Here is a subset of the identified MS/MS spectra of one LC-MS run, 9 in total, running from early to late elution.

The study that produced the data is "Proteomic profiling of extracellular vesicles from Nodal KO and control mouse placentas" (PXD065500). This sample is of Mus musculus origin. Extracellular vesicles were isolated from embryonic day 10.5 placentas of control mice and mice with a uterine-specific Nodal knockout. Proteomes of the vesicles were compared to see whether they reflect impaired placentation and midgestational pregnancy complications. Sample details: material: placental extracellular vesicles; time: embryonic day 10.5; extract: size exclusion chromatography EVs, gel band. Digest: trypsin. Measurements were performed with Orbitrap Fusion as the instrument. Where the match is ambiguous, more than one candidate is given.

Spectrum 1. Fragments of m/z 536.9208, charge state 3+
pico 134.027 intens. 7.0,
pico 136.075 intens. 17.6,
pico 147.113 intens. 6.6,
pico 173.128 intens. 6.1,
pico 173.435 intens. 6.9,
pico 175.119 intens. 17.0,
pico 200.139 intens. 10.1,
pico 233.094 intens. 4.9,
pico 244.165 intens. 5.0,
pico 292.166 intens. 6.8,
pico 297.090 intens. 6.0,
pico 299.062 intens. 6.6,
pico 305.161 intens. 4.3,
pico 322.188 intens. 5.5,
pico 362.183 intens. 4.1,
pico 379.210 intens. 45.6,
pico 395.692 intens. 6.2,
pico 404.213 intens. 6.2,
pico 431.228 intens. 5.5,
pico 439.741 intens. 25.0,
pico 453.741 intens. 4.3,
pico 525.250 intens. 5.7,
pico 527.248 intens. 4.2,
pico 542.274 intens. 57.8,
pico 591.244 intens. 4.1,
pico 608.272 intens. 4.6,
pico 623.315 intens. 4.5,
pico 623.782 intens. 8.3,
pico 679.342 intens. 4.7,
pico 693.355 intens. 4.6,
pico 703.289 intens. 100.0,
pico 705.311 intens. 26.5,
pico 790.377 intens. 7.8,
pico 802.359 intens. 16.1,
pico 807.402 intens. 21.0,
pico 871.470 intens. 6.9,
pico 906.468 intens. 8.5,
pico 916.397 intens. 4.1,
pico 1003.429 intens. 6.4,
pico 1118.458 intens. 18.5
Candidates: {"AKYKDSNVC[+58.0055]YGFR": "90%"}
Labelled peaks:
- 136.075: Y immonium
- 175.119: y1
- 200.139: b2
- 292.166: internal KY
- 305.161: y2-NH3
- 322.188: y2
- 362.183: y3-NH3
- 379.210: y3
- 395.692: b7-NH3²⁺
- 453.741: b8²⁺
- 525.250: y4-NH3
- 542.274: y4
- 623.782: y10²⁺
- 693.355: b6
- 703.289: y5
- 705.311: y11²⁺
- 790.377: b7-NH3
- 802.359: y6
- 807.402: b7
- 906.468: b8
- 916.397: y7
- 1003.429: y8
- 1118.458: y9

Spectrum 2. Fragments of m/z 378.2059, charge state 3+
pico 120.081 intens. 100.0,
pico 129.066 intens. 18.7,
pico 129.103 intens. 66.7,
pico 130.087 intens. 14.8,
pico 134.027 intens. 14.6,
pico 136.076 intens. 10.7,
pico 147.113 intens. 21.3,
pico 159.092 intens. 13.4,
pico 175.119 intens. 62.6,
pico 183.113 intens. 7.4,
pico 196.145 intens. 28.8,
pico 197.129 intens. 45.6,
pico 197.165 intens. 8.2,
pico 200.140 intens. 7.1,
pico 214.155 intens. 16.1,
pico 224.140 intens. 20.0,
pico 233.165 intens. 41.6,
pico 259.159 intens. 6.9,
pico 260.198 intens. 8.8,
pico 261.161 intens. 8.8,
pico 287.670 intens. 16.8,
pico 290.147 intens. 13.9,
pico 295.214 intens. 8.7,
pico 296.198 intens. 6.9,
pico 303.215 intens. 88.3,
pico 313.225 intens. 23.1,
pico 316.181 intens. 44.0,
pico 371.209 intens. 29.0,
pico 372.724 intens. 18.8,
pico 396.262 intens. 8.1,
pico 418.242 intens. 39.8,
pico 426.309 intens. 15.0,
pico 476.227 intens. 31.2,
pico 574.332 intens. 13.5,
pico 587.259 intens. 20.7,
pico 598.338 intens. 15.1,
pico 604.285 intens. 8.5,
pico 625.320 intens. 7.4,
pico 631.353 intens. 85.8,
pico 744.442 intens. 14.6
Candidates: {"GALM[Oxidation]LENLQK": "90%"}
Labelled peaks:
- 129.066: b2
- 129.103: y1-H2O
- 130.087: y1-NH3
- 147.113: y1
- 214.155: a3
- 224.140: b3-H2O
- 316.181: y5²⁺
- 372.724: y6²⁺
- 631.353: y5
- 744.442: y6

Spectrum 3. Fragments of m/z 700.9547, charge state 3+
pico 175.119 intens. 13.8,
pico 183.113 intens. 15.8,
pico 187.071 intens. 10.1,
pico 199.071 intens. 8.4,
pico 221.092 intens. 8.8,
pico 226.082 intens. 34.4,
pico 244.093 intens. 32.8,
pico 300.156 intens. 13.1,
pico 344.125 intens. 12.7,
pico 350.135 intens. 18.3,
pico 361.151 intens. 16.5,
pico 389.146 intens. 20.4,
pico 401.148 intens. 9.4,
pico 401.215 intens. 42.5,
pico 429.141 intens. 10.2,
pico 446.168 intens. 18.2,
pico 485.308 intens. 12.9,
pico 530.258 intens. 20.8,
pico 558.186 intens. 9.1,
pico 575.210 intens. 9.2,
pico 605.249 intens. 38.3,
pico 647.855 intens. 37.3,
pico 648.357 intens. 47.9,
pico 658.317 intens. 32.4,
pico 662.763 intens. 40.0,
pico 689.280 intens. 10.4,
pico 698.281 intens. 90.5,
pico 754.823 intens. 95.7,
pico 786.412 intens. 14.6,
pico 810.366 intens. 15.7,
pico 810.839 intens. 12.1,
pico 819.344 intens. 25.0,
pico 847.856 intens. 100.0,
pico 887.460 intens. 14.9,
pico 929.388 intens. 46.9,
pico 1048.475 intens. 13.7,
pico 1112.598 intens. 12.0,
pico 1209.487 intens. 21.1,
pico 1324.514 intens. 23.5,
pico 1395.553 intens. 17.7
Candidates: {"ENYGELADC[+58.0055]C[+58.0055]TKQEPER": "90%"}
Labelled peaks:
- 175.119: y1
- 187.071: internal GE
- 221.092: internal YG
- 226.082: b2-H2O
- 244.093: b2
- 300.156: internal GEL
- 350.135: internal YGE
- 389.146: b3-H2O
- 401.215: y3
- 446.168: b4-H2O
- 530.258: y4
- 575.210: b5-H2O
- 605.249: y9²⁺
- 658.317: y5
- 662.763: y10²⁺
- 689.280: b6-NH3
- 698.281: y11²⁺
- 754.823: y12²⁺
- 786.412: y6
- 819.344: y13²⁺
- 847.856: y14²⁺
- 887.460: y7
- 929.388: y15²⁺
- 1048.475: y8
- 1209.487: y9
- 1324.514: y10
- 1395.553: y11

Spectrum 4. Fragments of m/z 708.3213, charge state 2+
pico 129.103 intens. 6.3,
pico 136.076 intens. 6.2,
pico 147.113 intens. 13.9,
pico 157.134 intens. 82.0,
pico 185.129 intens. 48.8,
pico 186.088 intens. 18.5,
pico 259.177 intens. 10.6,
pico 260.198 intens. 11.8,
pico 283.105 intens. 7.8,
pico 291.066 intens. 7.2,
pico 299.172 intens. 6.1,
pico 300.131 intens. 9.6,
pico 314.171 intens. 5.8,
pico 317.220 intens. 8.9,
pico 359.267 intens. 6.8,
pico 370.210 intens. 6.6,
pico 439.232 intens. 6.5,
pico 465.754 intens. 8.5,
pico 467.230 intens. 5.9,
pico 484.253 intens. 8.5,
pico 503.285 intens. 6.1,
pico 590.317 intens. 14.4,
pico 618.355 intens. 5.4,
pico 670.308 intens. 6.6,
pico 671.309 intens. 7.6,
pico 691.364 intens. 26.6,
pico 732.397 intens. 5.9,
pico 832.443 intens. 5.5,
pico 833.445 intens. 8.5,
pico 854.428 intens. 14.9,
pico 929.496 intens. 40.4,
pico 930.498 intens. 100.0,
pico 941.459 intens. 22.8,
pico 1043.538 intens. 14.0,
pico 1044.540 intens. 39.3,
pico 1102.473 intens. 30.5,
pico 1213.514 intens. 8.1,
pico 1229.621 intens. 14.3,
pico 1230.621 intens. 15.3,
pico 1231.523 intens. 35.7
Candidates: {"AIEC[+58.0055]SYTSADGLK": "90%"}
Labelled peaks:
- 129.103: y1-H2O
- 136.076: Y immonium
- 147.113: y1
- 157.134: a2
- 185.129: b2
- 260.198: y2
- 291.066: internal EC[+58.0055]
- 314.171: b3
- 317.220: y3
- 503.285: y5
- 590.317: y6
- 691.364: y7
- 854.428: y8
- 941.459: y9
- 1102.473: y10
- 1213.514: y11-H2O
- 1231.523: y11

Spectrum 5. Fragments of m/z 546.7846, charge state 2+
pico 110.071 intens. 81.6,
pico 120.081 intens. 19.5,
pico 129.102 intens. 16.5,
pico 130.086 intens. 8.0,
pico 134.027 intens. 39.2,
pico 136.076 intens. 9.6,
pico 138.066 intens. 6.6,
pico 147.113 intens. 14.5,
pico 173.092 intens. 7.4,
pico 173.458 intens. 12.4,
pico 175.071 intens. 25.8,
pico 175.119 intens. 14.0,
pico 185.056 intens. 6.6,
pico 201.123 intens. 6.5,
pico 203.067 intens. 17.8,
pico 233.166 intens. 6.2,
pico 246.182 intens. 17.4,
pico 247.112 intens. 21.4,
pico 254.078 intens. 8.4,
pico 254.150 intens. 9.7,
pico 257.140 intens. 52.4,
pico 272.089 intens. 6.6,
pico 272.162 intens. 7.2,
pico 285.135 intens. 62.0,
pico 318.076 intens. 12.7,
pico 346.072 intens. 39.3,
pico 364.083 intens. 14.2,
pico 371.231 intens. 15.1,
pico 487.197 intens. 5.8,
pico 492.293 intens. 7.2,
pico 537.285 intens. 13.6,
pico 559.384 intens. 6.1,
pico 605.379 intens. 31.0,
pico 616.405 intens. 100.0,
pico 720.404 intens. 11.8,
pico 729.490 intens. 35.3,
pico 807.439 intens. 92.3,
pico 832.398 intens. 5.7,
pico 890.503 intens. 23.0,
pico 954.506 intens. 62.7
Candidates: {"DSC[+58.0055]IGTLVVK": "90%"}
Labelled peaks:
- 129.102: y1-H2O
- 130.086: y1-NH3
- 147.113: y1
- 175.071: a2
- 185.056: b2-H2O
- 203.067: b2
- 246.182: y2
- 254.150: internal IGT-H2O
- 272.162: internal IGT
- 346.072: b3-H2O
- 364.083: b3
- 371.231: internal GTLV
- 559.384: y5
- 616.405: y6
- 729.490: y7
- 890.503: y8
Another precursor seems to contribute: HFSDIFLGR (2+, m/z 546.29): y1 175.119, b2 285.135, b4 487.197, y4 492.293, y5 605.379, y6 720.404, y7 807.439, y8 954.506

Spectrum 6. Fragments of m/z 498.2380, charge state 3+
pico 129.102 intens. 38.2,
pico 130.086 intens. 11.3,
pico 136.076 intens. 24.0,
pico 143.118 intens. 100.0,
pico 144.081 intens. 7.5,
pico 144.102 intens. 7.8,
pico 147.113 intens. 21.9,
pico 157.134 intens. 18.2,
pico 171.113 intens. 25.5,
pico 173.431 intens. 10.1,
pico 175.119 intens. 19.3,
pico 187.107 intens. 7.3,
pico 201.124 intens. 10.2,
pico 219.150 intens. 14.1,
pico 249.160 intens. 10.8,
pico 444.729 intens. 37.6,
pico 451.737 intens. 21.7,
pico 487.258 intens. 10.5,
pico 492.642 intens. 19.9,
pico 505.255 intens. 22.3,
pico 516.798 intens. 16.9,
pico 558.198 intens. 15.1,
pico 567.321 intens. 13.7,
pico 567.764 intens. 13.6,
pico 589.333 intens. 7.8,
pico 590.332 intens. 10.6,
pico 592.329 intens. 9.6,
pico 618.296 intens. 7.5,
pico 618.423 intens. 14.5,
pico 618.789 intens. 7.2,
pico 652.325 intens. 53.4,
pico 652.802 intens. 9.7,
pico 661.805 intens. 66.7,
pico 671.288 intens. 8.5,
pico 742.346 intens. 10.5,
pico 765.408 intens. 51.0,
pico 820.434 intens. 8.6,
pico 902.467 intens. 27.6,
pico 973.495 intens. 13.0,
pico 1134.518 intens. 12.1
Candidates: {"AVSTC[+58.0055]AHLFWSGR": "90%"}
Labelled peaks:
- 143.118: a2
- 171.113: b2
- 175.119: y1
- 187.107: internal VS
- 451.737: y7²⁺
- 487.258: y8²⁺
- 505.255: y4
- 567.764: y9²⁺
- 618.296: y10²⁺
- 618.789: y10²⁺+i
- 652.325: y5
- 652.802: y11-H2O²⁺
- 661.805: y11²⁺
- 765.408: y6
- 902.467: y7
- 973.495: y8
- 1134.518: y9

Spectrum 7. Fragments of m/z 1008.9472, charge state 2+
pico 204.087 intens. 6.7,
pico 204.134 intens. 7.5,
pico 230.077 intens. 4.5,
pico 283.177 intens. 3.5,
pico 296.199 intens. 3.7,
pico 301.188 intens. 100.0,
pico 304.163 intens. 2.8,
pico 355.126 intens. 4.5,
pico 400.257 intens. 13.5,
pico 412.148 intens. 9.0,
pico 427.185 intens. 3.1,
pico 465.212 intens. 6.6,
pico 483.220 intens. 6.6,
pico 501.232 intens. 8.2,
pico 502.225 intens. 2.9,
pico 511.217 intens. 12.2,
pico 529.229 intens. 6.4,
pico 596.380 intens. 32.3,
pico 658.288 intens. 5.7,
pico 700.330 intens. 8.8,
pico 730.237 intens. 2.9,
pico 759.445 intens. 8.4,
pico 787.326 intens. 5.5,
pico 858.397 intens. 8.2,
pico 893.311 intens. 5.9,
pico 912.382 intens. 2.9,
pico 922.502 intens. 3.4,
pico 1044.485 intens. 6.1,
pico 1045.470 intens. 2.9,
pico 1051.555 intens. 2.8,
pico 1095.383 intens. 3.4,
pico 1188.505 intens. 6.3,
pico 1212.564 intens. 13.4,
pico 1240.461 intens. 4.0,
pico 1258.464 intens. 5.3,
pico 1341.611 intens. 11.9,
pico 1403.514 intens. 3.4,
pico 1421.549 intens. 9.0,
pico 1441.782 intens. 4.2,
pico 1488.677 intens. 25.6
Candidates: {"EAGDGVFEC[+58.0055]EYYPVVPGK": "90%"}
Labelled peaks:
- 204.134: y2
- 230.077: internal GDG
- 283.177: y3-H2O
- 296.199: internal PVV
- 301.188: y3
- 304.163: internal GVF
- 355.126: b4-H2O
- 400.257: y4
- 412.148: b5-H2O
- 501.232: a6
- 511.217: b6-H2O
- 529.229: b6
- 596.380: y6
- 658.288: b7-H2O
- 759.445: y7
- 787.326: b8-H2O
- 922.502: y8
- 1051.555: y9
- 1212.564: y10
- 1240.461: b11-H2O
- 1258.464: b11
- 1341.611: y11
- 1403.514: b12-H2O
- 1488.677: y12

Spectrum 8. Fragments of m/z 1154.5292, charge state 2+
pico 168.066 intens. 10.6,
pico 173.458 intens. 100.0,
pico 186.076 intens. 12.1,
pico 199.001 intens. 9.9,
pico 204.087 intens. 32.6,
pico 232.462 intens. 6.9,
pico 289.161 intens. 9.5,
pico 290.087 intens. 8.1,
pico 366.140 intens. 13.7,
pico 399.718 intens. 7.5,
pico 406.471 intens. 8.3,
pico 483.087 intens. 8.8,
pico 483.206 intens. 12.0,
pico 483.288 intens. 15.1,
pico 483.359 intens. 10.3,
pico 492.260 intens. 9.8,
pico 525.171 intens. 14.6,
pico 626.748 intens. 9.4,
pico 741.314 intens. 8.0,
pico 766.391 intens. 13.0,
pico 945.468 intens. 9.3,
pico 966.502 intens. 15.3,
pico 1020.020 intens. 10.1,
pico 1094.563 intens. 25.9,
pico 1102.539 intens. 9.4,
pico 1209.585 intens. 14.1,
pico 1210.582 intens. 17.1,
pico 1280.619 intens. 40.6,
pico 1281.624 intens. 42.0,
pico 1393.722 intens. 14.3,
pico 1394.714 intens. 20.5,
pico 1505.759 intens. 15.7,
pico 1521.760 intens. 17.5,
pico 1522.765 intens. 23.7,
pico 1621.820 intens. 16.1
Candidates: {"C[+58.0055]TFDYVQIADGASINSYLGGR": "90%"}
Labelled peaks:
- 289.161: y3
- 525.171: b4
- 766.391: y7
- 966.502: y9
- 1094.563: y11
- 1209.585: y12
- 1210.582: y12+i
- 1280.619: y13
- 1281.624: y13+i
- 1393.722: y14
- 1394.714: y14+i
- 1521.760: y15
- 1522.765: y15+i

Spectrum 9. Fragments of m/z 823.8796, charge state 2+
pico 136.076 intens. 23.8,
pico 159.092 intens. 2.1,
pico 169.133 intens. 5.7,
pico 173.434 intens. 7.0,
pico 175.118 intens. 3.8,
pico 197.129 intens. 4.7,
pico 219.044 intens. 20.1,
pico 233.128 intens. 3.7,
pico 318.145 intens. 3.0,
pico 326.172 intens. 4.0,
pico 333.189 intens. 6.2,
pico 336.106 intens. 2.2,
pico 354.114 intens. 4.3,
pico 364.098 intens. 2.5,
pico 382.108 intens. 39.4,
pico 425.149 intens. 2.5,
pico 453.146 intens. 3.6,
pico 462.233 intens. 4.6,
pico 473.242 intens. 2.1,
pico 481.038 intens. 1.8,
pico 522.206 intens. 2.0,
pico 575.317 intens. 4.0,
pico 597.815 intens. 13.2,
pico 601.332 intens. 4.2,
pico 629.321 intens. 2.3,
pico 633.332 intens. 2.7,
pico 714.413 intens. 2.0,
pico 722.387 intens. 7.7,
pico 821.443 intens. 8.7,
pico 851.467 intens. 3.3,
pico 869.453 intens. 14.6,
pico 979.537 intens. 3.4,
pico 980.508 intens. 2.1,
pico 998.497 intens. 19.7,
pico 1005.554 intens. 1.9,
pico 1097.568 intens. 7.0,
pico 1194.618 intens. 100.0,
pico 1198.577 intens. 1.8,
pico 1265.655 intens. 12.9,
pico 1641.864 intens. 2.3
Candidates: {"C[+58.0055]GYAPVEFFLEGTR": "90%"}
Labelled peaks:
- 136.076: Y immonium
- 169.133: internal PV-CO
- 175.118: y1
- 197.129: internal PV
- 219.044: b2
- 326.172: internal PVE
- 333.189: y3
- 354.114: a3
- 364.098: b3-H2O
- 382.108: b3
- 425.149: a4
- 453.146: b4
- 462.233: y4
- 473.242: internal PVEF
- 575.317: y5
- 597.815: y10²⁺
- 633.332: y11²⁺
- 722.387: y6
- 869.453: y7
- 998.497: y8
- 1097.568: y9
- 1194.618: y10
- 1265.655: y11